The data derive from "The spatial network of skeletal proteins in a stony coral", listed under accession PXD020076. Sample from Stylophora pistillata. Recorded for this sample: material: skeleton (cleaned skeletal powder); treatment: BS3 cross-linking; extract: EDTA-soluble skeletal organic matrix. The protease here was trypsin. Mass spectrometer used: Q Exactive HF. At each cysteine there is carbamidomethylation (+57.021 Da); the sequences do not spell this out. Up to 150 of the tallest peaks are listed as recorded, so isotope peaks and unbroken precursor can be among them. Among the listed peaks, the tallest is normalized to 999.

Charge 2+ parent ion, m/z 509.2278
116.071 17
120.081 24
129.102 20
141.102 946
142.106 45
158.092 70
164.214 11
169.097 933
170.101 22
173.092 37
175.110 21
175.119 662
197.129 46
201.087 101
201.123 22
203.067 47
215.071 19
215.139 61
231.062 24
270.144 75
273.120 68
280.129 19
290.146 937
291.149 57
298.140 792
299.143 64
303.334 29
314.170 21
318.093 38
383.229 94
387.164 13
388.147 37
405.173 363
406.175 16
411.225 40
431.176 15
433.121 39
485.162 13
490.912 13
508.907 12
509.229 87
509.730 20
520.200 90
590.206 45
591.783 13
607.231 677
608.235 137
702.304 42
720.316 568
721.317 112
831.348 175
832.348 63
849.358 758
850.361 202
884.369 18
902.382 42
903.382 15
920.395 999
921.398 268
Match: PAEISDDDR
Posterior probability: 99%
PTMs: none | Chemical formula: C40H64N12O19 | Calculated monoisotopic mass: 1016.4411 Da | Share of listed intensity explained: 97% | Bonds covered: 8 of 8 | Neutral mass: 1016.441 Da | Cleavage: one end was not made by the enzyme | Stretches of unproven order: none
Fragment matches: 920.40 y8; 141.10 a2; 290.15 y2; 169.10 b2; 298.14 b3; 849.36 y7; 607.23 y5; 175.12 y1; 720.32 y6; 405.17 y3; 921.40 y8 13C; 850.36 y7 13C; 831.35 y7-H2O; 608.24 y5 13C; 721.32 y6 13C; 201.09 internal-AE; 383.23 a4; 520.20 y4; 509.23 precursor²⁺; 270.14 a3; 158.09 y1-NH3; 273.12 y2-NH3; 299.14 b3 13C; 832.35 y7-H2O 13C; 291.15 y2 13C; 203.07 internal-SD; 590.21 y5-NH3; 142.11 a2 13C; 702.30 y6-H2O; 902.38 y8-H2O; 411.23 b4; 433.12 internal-SDDD; 318.09 internal-SDD; 173.09 internal-AE-CO; 388.15 y3-NH3; 231.06 internal-DD; 170.10 b2 13C; 201.12 internal-IS; 314.17 internal-AEI; 509.73 precursor²⁺ 13C; 280.13 b3-H2O; 406.18 y3 13C; 431.18 internal-ISDD; 903.38 y8-H2O 13C; 387.16 y3-H2O